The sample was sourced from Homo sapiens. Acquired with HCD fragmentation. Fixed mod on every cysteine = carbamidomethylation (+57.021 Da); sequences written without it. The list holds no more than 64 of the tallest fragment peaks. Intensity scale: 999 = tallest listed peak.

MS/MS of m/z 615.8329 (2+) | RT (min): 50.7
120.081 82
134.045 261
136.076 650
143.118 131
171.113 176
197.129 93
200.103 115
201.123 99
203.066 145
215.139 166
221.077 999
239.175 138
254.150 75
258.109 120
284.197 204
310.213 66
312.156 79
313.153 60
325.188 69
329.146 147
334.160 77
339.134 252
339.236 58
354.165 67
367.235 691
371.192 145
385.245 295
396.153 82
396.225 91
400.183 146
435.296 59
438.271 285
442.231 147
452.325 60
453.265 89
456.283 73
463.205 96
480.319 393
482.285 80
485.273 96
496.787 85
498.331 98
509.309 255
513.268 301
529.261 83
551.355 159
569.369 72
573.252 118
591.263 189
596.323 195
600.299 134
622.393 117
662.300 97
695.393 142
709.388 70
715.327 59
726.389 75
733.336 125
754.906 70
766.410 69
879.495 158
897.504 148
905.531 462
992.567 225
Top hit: GLITIAAQELSD (prob. 99%)
Modified residues: none; Molecular formula: C53H91N13O20; Monoisotopic mass: 1229.6503 Da; Share of listed intensity explained: 56%; Bonds covered: 10 of 11; Source protein: Copine-2 (CPNE2, Q96FN4); Location: 142-153; Protein's organism: Homo sapiens; Precursor neutral mass: 1229.651 Da
Fragment assignments: 221.077 (y2), 367.235 (b4-H2O), 480.319 (b5-H2O), 385.245 (b4), 134.045 (y1), 284.197 (b3), 591.263 (y5), 171.113 (b2), 215.139 (int IT), 551.355 (b6-H2O), 879.495 (b9-H2O), 897.504 (b9), 329.146 (int AQE), 442.231 (int AQEL), 400.183 (int AAQE), 203.066 (y2-H2O), 371.192 (int QEL), 143.118 (a2), 733.336 (y7), 258.109 (int QE), 573.252 (y5-H2O), 622.393 (b7-H2O), 200.103 (int AQ), 201.123 (int LS), 498.331 (b5), 662.300 (y6), 463.205 (y4), 197.129 (int IT-H2O), 334.160 (y3), 569.369 (b6), 715.327 (y7-H2O)